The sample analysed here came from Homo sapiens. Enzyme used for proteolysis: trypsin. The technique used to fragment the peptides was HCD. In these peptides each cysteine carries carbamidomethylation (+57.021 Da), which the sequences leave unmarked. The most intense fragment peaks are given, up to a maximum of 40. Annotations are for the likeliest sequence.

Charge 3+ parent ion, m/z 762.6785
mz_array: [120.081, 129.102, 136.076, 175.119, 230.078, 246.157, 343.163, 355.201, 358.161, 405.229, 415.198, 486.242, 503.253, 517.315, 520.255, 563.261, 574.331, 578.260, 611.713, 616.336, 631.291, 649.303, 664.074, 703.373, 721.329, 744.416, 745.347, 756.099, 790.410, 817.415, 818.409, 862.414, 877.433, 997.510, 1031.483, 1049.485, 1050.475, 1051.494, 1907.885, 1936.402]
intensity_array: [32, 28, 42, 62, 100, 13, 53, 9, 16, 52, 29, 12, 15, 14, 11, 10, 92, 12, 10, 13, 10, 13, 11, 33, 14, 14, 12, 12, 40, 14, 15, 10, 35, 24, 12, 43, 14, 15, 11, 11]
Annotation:
136.076: imm Y
175.119: y(1)
230.078: b(2)
246.157: y(2)
343.163: b(3)
517.315: y(5)
574.331: y(6)
703.373: y(7)
790.410: y(8)
877.433: y(9)
1031.483: y(11)-H2O
1049.485: y(11)
Rank 1: DNLLDTYSADQGDSSEGGTLAR via the M+1 peak
Match confidence: fairly high
Bonds covered: 10 of 21
Protein match: Sulfhydryl oxidase 2 (QSOX2, Q6ZRP7)
Neutral mass: 2285.014 Da (M+1 peak)
Order taken from the database: D1-N2, L4-Q11, G12-D13, G18-L20